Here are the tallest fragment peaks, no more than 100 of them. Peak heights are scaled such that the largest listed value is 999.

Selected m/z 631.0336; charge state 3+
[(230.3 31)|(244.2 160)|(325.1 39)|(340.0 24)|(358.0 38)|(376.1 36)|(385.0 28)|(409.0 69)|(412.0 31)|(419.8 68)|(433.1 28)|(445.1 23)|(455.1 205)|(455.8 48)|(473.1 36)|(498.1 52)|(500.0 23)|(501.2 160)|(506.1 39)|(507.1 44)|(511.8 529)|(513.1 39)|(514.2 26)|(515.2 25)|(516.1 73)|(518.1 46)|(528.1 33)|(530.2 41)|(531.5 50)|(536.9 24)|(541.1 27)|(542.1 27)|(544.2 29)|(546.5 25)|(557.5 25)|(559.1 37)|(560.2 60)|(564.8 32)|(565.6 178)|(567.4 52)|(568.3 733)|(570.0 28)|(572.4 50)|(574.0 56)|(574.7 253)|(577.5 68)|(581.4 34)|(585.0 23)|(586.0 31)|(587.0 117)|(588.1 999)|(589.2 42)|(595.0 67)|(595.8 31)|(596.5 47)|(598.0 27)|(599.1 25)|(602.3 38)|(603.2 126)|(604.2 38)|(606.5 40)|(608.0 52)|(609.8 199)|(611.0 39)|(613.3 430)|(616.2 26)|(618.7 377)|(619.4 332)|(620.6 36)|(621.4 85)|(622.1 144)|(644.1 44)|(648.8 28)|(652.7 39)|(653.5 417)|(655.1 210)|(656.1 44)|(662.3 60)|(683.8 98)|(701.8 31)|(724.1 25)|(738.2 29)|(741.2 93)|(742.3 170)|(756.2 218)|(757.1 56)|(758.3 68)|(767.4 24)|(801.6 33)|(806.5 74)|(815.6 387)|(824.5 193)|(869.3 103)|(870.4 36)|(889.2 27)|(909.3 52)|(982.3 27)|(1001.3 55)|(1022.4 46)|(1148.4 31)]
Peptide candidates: {"[TMT6plex]-NIGLNPALLTSPINPQ": 0.90}
Modified residues: a TMT 6/10/11-plex tag on the N-terminus; Chemical formula: C82[13C]4H144N21[15N]O25; Calculated mass: 1890.0778 Da; Mass error: +0.6 ppm; Backbone bonds with an ion: 7 of 15; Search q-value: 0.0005; From protein: Trinucleotide repeat-containing gene 6C protein (TNRC6C, Q9HCJ0); Taxon: Homo sapiens; Peptide ends: one end was not made by the enzyme
Identified fragments: y2 244.2, y3 358.0, b7 2+ 455.1, b8 2+ 511.8, b9 2+ or y5 568.3, b10-H2O 2+ 609.8, b10 2+ 618.7, b11-H2O 2+ 653.5, y6 655.1, y6 isotope 656.1, b5 741.2, y7 756.2, y7 isotope 757.1, b14-H2O 2+ 815.6, b14 2+ 824.5, y8 869.3, y8 isotope 870.4, b7 909.3, b8 1022.4

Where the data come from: Sample organism: Homo sapiens. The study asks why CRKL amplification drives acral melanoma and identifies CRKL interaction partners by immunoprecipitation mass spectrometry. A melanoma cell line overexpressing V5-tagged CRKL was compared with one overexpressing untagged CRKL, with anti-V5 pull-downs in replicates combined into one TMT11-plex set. Sample details: strain: WM3918; material: melanoma cells; genotype: CRKL overexpression; extract: anti-V5 immunoprecipitation; multiplexed groups: V5-tagged CRKL bait (6 replicates) and untagged CRKL control (5 replicates). Digested with trypsin. The fragmentation method was CID, and the measurements were made on Orbitrap Fusion Lumos. Expect fragment mass errors of up to 0.5 m/z.